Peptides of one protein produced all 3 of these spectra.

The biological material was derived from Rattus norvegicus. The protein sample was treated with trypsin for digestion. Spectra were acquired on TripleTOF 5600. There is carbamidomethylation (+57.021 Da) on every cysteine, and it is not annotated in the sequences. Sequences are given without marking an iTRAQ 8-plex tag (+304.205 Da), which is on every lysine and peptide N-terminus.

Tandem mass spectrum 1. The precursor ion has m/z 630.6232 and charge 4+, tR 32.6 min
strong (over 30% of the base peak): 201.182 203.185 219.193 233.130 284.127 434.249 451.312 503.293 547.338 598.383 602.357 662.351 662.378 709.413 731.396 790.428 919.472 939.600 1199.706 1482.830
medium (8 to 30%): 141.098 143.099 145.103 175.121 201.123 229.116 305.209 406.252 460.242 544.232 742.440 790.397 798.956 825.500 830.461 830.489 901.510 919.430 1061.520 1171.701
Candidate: TTKPYPADIVVQFK, probability 0.99
Assigned peaks: 305.209 [tag ion], 406.252 [b1], 451.312 [y1], 544.232 [int(PYPAD)], 598.383 [y2], 709.413 [y3-NH3], 825.500 [y4], 939.600 [b3], 1199.706 [b5], 1482.830 [b8]

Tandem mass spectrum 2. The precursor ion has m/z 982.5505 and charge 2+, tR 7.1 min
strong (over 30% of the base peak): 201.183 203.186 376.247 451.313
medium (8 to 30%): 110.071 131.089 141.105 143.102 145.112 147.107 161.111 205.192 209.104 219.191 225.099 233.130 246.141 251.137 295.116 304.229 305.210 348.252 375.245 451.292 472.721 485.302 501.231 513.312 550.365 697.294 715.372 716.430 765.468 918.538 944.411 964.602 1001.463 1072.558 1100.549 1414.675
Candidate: AHSDGGDGVVSQVK, probability 0.99
Assigned peaks: 110.071 [immonium H], 305.210 [tag ion], 348.252 [a1], 376.247 [b1], 451.313 [y1], 472.721 [b7^2], 501.231 [b8^2], 513.312 [b2], 715.372 [b4], 765.468 [y4], 1001.463 [b8], 1100.549 [b9], 1414.675 [b12]

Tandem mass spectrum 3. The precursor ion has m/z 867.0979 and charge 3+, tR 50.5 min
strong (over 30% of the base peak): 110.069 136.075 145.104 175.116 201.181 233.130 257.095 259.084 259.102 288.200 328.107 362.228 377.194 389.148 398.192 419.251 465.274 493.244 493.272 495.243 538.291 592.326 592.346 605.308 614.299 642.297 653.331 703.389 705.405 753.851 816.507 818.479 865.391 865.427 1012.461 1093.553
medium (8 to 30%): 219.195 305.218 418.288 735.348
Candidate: GMVLLCDPPYHFPDDLSYR, probability 0.99
Assigned peaks: 110.069 [immonium H], 136.075 [immonium Y], 175.116 [y1], 328.107 [int(PDD)], 362.228 [b1], 465.274 [a2], 493.272 [b2], 538.291 [y4], 592.346 [b3], 642.297 [int(PPYHF)], 653.331 [y5], 705.405 [b4], 753.851 [y12^2], 865.391 [y7], 1012.461 [y8], 1093.553 [b7]

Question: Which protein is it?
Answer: Contactin-1 (Cntn1, Q63198).

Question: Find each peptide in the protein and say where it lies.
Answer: GMVLLCDPPYHFPDDLSYR (153-171), TTKPYPADIVVQFK (236-249), AHSDGGDGVVSQVK (980-993).

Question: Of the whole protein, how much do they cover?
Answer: A total of 47 of 1021 residues (5%).